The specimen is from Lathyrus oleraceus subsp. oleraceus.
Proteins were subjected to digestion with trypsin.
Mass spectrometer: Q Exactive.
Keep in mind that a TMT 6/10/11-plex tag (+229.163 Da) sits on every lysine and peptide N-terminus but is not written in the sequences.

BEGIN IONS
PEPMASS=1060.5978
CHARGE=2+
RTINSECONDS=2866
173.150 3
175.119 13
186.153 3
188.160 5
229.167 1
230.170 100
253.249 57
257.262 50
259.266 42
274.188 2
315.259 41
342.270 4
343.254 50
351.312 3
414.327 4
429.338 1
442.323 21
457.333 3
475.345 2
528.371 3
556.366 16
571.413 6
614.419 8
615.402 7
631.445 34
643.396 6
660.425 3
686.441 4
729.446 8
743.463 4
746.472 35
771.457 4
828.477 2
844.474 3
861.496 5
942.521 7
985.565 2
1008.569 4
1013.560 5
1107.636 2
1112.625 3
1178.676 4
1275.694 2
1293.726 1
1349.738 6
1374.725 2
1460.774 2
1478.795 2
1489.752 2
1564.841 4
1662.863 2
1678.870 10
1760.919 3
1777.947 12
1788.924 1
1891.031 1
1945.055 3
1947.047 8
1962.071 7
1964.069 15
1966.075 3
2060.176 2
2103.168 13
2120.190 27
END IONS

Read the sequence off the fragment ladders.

Given a precursor m/z of 1060.5978 and a charge of 2+, the neutral mass equals 2119.181 Da.

y fragments, read from the C-terminus, starting with one water and one proton (19.018):
y1 175.119: +156.101 = R
y2 274.188: +99.069 = V
y3 631.445: +357.257 = K(+229.16)
y4 746.472: +115.027 = D
y5 861.496: +115.024 = D
y6 1008.569: +147.073 = F
y7 1107.636: +99.067 = V
y8 1178.676: +71.040 = A
y10 1349.738: +171.062 = a gap that could be G + N
y12 1564.841: +215.103 = a gap that could be N + T, or Q + S
y13 1678.870: +114.029 = N
y14 1777.947: +99.077 = V
How far from the last y ion to MH+? 342.24 = L/I with the terminal +229.16

Here is the b series, read from the N-terminus and starting from a proton (1.007):
b1 343.254: +342.247 = L/I with the terminal +229.16
b2 442.323: +99.069 = V
b3 556.366: +114.043 = N
b4 643.396: +87.030 = S
b5 771.457: +128.061 = Q
b6 828.477: +57.020 = G
b7 942.521: +114.044 = N
b8 1013.560: +71.039 = A
b9 1112.625: +99.065 = V
b11 1374.725: +262.100 = a gap that could be D + F, or M + M
b12 1489.752: +115.027 = D
The gap from the last b ion to the whole peptide (MH+, less water) is 612.43, which corresponds to a gap that this step does not resolve

The match is the peptide IVNSQGNAVFDDKVR. Its calculated mass is 2119.179 Da. Telling L from I takes more than these masses.

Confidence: 99%
Peaks accounted for: 175.119 is y1; 230.170 is tag ion; 274.188 is y2; 315.259 is a1; 343.254 is b1; 414.327 is a2; 429.338 is int. KV-CO; 442.323 is b2; 457.333 is int. KV; 528.371 is a3; 556.366 is b3; 614.419 is y3-NH3; 615.402 is a4; 631.445 is y3; 643.396 is b4; 729.446 is y4-NH3; 743.463 is a5; 746.472 is y4; 771.457 is b5; 828.477 is b6; 844.474 is y5-NH3; 861.496 is y5; 942.521 is b7; 985.565 is a8; 1008.569 is y6; 1013.560 is b8; 1107.636 is y7; 1112.625 is b9; 1178.676 is y8; 1275.694 is y9-NH3; 1349.738 is y10; 1374.725 is b11; 1460.774 is y11-NH3; 1489.752 is b12; 1564.841 is y12; 1678.870 is y13; 1760.919 is y14-NH3; 1777.947 is y14; 2120.190 is precursor